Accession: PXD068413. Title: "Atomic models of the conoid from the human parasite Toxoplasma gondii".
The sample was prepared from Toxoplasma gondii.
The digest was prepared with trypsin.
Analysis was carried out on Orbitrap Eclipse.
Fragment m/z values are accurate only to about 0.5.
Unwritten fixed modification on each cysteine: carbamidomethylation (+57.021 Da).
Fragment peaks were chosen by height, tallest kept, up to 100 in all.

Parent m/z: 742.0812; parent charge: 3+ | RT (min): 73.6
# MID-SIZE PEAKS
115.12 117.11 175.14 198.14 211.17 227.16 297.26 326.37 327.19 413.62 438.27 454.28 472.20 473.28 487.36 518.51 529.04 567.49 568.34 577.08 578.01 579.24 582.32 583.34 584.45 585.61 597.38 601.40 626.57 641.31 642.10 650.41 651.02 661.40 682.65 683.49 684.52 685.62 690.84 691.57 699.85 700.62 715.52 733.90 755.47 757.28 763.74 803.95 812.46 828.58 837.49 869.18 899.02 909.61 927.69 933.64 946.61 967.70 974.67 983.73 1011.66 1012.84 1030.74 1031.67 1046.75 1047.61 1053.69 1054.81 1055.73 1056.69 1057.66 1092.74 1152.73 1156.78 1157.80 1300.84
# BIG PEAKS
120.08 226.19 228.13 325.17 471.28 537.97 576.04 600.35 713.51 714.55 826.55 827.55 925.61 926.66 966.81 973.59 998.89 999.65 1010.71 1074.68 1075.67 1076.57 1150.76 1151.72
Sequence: ALM(+15.99)RPVAAFTPQVLIEPAQR
Match confidence: 0.98
Modified residues: oxidation on M3 | Elemental formula: C100H166N28O27S | Calculated mass: 2223.2198 Da | Mass error: +0.9 ppm | Bond coverage: 10 of 19 | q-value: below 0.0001 | Species: Toxoplasma gondii | Measured neutral mass: 2223.222 Da | Order taken from the database: A1-V6, A8-F9, V13-L14, P17-Q19
Ions assigned: 175.14 -> y1+, 471.28 -> y4+, 600.35 -> y5+, 713.51 -> y6+, 925.61 -> y8+, 1053.69 -> y9+, 1150.76 -> y10+, 576.04 -> y10++, 626.57 -> y11++, 684.52 -> b6+, 755.47 -> b7+, 973.59 -> b9+, 487.36 -> b9++, 1074.68 -> b10+, 537.97 -> b10++, 650.41 -> b12++, 454.28 -> y4-NH3+, 582.32 -> y5-H2O+, 529.04 -> b10-H2O++, 699.85 -> y12++ or b13++, 826.55 -> y7+ or b8+, 120.08 -> immonium F, 472.20 -> y4+ isotope, 601.40 -> y5+ isotope, 714.55 -> y6+ isotope, 926.66 -> y8+ isotope, 974.67 -> b9+ isotope, 1054.81 -> y9+ isotope, 1075.67 -> b10+ isotope, 1151.72 -> y10+ isotope